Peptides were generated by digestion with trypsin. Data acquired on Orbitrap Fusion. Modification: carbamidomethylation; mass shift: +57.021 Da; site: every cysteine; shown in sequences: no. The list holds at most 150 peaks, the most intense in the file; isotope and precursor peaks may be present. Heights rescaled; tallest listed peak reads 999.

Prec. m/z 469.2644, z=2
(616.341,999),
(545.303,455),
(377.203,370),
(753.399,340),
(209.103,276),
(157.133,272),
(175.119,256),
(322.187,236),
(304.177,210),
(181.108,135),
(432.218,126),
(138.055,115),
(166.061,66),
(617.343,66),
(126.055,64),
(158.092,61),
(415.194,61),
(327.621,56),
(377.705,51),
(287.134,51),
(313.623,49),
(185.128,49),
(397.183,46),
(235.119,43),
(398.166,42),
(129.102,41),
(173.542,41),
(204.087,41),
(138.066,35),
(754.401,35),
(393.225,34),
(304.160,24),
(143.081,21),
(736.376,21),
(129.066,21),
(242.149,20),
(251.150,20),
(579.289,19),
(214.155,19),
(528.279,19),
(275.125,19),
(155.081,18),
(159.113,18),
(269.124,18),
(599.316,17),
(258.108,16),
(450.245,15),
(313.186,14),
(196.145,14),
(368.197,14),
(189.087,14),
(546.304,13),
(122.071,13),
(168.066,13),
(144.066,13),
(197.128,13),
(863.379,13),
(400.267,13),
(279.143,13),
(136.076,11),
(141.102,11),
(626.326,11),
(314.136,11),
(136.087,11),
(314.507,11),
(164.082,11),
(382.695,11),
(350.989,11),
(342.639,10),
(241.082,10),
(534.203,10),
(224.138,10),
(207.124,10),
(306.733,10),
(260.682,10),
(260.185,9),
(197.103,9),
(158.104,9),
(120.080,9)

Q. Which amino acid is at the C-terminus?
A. R = arginine.

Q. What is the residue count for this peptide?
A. Peptide length = 8 residues.

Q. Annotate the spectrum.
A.
157.13 a2
158.09 y1-17
175.12 y1
181.11 int(HA-28)
185.13 b2
209.10 int(HA)
214.16 int(IQ-28)
242.15 int(IQ)
251.15 int(IH)
258.11 int(QE)
287.13 y2-17
304.16 y2
304.18 b3-18
313.19 int(AIQ)
322.19 b3
368.20 y6-18^2
377.20 y6^2
377.71 y6^2 isotope
393.23 b4
415.19 y3-17
432.22 y3
450.25 int(HAIQ)
528.28 y4-17
545.30 y4
546.30 y4 isotope
599.32 y5-17
616.34 y5
617.34 y5 isotope
736.38 y6-17
753.40 y6
754.40 y6 isotope

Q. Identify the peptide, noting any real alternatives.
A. AIHAIQER [0.99]

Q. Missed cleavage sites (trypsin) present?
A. None present.